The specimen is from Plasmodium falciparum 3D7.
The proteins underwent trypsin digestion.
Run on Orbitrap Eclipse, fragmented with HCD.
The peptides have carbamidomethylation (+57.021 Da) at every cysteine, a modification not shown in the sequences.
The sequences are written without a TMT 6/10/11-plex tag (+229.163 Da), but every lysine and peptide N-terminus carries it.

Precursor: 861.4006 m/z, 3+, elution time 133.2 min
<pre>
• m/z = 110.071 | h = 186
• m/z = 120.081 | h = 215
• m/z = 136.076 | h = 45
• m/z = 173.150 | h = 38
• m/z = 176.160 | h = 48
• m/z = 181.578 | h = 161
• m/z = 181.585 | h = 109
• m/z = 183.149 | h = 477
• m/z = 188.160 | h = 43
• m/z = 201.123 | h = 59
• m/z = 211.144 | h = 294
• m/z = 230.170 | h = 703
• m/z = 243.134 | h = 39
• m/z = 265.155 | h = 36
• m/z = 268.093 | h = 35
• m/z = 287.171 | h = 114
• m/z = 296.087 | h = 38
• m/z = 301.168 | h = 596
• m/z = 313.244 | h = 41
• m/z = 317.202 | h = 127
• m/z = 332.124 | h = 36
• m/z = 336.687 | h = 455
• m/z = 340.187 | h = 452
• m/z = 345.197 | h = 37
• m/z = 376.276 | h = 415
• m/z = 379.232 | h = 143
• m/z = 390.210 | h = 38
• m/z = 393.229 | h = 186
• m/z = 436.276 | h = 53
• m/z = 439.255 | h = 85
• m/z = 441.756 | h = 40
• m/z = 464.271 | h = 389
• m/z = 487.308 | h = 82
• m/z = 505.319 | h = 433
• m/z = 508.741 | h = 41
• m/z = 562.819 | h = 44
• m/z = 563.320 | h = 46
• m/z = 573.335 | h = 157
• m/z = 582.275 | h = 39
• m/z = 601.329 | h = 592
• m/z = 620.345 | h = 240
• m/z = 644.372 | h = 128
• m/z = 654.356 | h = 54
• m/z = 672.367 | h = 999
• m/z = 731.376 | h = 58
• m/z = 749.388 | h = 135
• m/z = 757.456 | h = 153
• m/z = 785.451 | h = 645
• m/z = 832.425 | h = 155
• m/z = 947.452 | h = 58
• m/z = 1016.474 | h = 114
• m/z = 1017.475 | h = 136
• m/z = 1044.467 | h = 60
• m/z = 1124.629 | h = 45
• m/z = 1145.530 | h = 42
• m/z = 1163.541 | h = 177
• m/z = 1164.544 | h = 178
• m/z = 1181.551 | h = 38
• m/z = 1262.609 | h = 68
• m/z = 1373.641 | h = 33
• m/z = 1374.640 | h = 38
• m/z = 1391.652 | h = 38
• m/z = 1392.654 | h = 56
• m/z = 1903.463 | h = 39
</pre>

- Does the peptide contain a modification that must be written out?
  The answer is yes: phosphorylation on S11 and phosphorylation on T13.

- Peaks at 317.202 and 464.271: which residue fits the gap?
  Delta = 147.069; match: phenylalanine (F) (residue mass 147.068).

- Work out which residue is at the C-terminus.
  Lysine, written K.

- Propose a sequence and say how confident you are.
  1. SFHAIPIEVFS(+79.97)DT(+79.97)EDEK: 99%

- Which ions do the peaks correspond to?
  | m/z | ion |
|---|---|
| 110.071 | H immonium |
| 120.081 | F immonium |
| 183.149 | internal IP-CO |
| 211.144 | internal IP |
| 230.170 | intact tag |
| 243.134 | internal IE |
| 301.168 | b3^2+ |
| 317.202 | b1 |
| 336.687 | b4^2+ |
| 340.187 | internal PIE |
| 376.276 | y1 |
| 393.229 | b5^2+ |
| 436.276 | a2 |
| 439.255 | internal PIEV |
| 441.756 | b6^2+ |
| 464.271 | b2 |
| 487.308 | y2-H2O |
| 505.319 | y2 |
| 562.819 | b8^2+ |
| 563.320 | b8^2+ iso1 |
| 573.335 | a3 |
| 601.329 | b3 |
| 620.345 | y3 |
| 644.372 | a4 |
| 654.356 | b4-H2O |
| 672.367 | b4 |
| 731.376 | y4-H2O |
| 749.388 | y4 |
| 757.456 | a5 |
| 785.451 | b5 |
| 832.425 | y5-H3PO4 |
| 947.452 | y6-H3PO4 |
| 1124.629 | b8 |